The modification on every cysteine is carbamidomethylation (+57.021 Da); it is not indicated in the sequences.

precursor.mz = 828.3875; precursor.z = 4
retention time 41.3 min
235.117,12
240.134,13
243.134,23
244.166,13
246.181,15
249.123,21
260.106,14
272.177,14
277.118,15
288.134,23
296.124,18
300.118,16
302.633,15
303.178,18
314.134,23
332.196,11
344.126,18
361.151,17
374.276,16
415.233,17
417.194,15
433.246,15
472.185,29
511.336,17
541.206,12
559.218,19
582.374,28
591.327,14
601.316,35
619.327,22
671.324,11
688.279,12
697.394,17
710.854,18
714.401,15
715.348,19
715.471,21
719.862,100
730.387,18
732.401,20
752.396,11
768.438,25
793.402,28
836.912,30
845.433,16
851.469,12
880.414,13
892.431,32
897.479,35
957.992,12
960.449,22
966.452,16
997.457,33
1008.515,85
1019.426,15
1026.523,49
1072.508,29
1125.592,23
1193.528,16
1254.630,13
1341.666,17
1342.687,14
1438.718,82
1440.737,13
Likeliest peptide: ALFTWICSTSPDMQSFPSEVEEADAHKVK
Certainty: very high, 99%
Monoisotopic mass: 3309.5322 Da | Precursor error: -3.4 ppm | Cleavages seen: 21 of 28 | Neutral mass: 3309.521 Da | Order taken from the database: A1-F3, S8-S10, P11-D12, M13-Q14, V28-K29
Fragment ions:
235.117,12 "none"
240.134,13 "none"
243.134,23 "none"
244.166,13 "none"
246.181,15 "y2"
249.123,21 "internal FT"
260.106,14 "internal MQ"
272.177,14 "none"
277.118,15 "none"
288.134,23 "internal TW"
296.124,18 "internal PSE-H2O"
300.118,16 "internal SPD"
302.633,15 "none"
303.178,18 "none"
314.134,23 "internal PSE"
332.196,11 "b3"
344.126,18 "internal PDM"
361.151,17 "none"
374.276,16 "y3"
415.233,17 "b4-H2O"
417.194,15 "none"
433.246,15 "b4"
472.185,29 "internal PDMQ"
511.336,17 "y4"
541.206,12 "none"
559.218,19 "internal PDMQS"
582.374,28 "y5"
591.327,14 "a5"
601.316,35 "b5-H2O"
619.327,22 "b5"
671.324,11 "y12 2+"
688.279,12 "none"
697.394,17 "y6"
710.854,18 "y13-H2O 2+"
714.401,15 "b6-H2O"
715.348,19 "y19 3+"
715.471,21 "none"
719.862,100 "y13 2+"
730.387,18 "none"
732.401,20 "b6"
752.396,11 "none"
768.438,25 "y7"
793.402,28 "y14 2+"
836.912,30 "y15 2+"
845.433,16 "none"
851.469,12 "none"
880.414,13 "none"
892.431,32 "b7"
897.479,35 "y8"
957.992,12 "none"
960.449,22 "none"
966.452,16 "y17 2+"
997.457,33 "none"
1008.515,85 "y9-H2O"
1019.426,15 "none"
1026.523,49 "y9"
1072.508,29 "y19 2+"
1125.592,23 "y10"
1193.528,16 "none"
1254.630,13 "y11"
1341.666,17 "y12"
1342.687,14 "none"
1438.718,82 "y13"
1440.737,13 "none"

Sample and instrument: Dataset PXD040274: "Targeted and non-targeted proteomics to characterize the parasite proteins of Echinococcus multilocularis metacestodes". Taxonomy: Echinococcus multilocularis. Sample details: material: metacestode vesicle tissue; method: nanoLC C18, Q Exactive, data-dependent label-free. Proteins were cut into peptides with trypsin. Ions fragmented via HCD.